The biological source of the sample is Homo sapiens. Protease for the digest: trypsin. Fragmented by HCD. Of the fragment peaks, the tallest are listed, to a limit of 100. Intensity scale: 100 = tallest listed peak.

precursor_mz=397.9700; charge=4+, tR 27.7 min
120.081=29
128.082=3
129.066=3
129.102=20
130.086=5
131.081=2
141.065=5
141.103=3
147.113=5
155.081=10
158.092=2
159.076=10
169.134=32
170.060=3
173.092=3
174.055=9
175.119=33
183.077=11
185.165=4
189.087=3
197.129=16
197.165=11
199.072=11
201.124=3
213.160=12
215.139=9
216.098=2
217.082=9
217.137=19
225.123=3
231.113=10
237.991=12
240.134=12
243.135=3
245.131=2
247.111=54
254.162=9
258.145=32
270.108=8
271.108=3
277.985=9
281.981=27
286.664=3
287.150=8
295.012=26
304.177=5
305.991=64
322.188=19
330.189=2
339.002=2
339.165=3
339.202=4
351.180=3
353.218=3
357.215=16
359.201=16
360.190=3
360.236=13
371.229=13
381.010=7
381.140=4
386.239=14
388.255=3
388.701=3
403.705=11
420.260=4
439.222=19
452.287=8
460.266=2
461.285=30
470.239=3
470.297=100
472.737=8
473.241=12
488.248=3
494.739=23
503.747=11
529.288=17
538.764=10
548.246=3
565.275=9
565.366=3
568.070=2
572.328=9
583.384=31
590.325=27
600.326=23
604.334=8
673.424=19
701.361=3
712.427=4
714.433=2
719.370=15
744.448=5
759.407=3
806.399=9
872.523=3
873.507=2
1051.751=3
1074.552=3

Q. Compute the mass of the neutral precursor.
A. 1587.851 Da, i.e. (m/z − 1.00728) × 4.

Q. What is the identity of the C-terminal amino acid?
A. The residue is arginine (R).

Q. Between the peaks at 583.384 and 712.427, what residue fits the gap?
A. The distance between the peaks is 129.043, which fits the residue mass of glutamate (E), 129.043.

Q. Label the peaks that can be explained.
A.
158.092,y(1)-NH3+
175.119,y(1)+
240.134,b(2)-H2O+
258.145,b(2)+
286.664,y(5)-H2O++
287.150,y(5)-NH3++
339.202,b(3)-H2O+
351.180,y(6)-H2O++
357.215,b(3)+
360.190,y(6)++
360.236,y(3)+
403.705,y(7)++
439.222,y(8)++
452.287,b(4)-H2O+
461.285,y(4)+
470.297,b(4)+
494.739,y(9)-H2O++
503.747,y(9)++
565.366,b(5)-H2O+
583.384,b(5)+
590.325,y(5)+
701.361,y(6)-H2O+
712.427,b(6)+
719.370,y(6)+
806.399,y(7)+

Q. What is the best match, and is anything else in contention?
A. KEVLLEASEETGKR (0.99)

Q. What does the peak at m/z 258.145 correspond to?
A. m/z 258.145 is labelled b(2)+, which refers to the first 2 residues (KE), charge 1+.

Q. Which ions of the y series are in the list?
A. y1, y3, y4, y5, y6, y7, y8 and y9.

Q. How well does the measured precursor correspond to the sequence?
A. Error in ppm: +2.6 (calculated m/z 397.9690).